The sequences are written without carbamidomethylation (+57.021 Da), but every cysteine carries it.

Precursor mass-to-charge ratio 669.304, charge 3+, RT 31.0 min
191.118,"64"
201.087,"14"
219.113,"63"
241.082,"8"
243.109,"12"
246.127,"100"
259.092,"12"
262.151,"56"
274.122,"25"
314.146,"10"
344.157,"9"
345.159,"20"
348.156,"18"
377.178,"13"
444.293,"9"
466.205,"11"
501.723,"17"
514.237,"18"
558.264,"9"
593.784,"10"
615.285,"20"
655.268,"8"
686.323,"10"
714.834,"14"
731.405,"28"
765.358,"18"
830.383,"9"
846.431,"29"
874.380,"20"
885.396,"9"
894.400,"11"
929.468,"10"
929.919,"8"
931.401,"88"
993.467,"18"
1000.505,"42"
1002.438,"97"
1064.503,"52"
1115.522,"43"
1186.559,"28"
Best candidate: FAEETGGQALAGGW(ox)THDSR, 75%
Observed mass: 2004.890 Da
Marked peaks: {"y9": 1002.438, "y8": 931.401, "a2": 191.118, "b2": 219.113, "y2": 262.151, "y10": 1115.522, "y11": 1186.559, "y5": 615.285, "y7": 874.380, "y4": 514.237, "y15^2": 765.358, "b3": 348.156, "y9^2": 501.723, "int AE": 201.087, "y14^2": 714.834, "y3": 377.178, "int EE": 259.092, "int GGQ": 243.109, "y17^2": 894.400, "y8^2": 466.205, "y13^2": 686.323, "int GGQA": 314.146, "y11^2": 593.784, "int TGGQ": 344.157, "y17-18^2": 885.396, "y10^2": 558.264, "int EE-18": 241.082, "y18^2": 929.919}

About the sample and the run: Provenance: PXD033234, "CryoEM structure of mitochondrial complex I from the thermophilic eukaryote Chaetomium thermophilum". The sample was taken from Thermochaetoides thermophila. Purified complex I reduced with TCEP, alkylated with IAA, digested on S-Trap, C18 desalted; nanoLC on 50 cm C18 column, 45 min gradient, Orbitrap Fusion Lumos data-dependent HCD. Sample conditions: material: purified mitochondrial complex I. Protein cleavage by trypsin. Instrument = Orbitrap Fusion Lumos; fragmentation = HCD.